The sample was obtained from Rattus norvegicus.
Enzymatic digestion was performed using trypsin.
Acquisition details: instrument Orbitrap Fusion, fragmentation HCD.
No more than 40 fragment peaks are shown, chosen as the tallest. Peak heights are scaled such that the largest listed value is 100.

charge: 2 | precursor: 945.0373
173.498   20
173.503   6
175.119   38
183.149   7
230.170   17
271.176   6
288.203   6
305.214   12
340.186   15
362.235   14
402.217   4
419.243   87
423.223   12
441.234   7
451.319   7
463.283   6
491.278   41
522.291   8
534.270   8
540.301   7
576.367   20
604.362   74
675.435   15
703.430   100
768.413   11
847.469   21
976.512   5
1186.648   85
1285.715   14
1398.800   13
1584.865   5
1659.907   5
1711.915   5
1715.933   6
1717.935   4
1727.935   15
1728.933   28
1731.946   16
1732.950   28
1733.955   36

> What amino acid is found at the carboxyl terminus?
Residue: arginine (R).

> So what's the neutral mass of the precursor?
Computed: 1888.060 Da. Method: (m/z − 1.00728) × 2.

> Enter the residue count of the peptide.
Peptide length = 14 residues.

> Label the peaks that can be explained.
703.430 = b4, 419.243 = y3, 1186.648 = y10, 604.362 = b3, 491.278 = b2, 175.119 = y1, 847.469 = y7, 576.367 = a3, 340.186 = internal PLE, 675.435 = a4, 1285.715 = y11, 362.235 = b1, 1398.800 = y12, 305.214 = tag ion, 534.270 = y4, 441.234 = internal PLET, 540.301 = internal PLETV, 288.203 = y2, 463.283 = a2, 271.176 = y2-NH3, 976.512 = y8, 402.217 = y3-NH3

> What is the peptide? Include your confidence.
[TMTpro]-GELVPLETVLDMLR
Confidence: 99%

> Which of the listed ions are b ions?
b1, b2, b3 and b4.

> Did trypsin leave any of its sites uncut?
The peptide contains none.